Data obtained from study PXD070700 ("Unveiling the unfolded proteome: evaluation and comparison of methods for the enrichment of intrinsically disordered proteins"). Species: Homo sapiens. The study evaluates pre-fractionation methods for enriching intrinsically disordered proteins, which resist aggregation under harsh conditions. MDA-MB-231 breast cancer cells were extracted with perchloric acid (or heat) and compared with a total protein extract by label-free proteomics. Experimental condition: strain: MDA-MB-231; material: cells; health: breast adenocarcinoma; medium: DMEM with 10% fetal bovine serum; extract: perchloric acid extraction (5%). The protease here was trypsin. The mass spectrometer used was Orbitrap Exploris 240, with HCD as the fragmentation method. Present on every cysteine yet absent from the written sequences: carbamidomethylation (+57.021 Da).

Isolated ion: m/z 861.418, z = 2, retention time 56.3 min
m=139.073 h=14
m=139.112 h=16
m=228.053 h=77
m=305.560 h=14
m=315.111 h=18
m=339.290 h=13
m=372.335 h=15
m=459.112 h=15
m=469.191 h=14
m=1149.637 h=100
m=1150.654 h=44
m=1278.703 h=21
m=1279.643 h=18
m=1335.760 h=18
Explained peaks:
* 1149.637 = y11
* 1278.703 = y12
* 315.111 = b3
Candidate: GPCEEPAAISFFGALR [weak]
Measured neutral mass: 1720.821 Da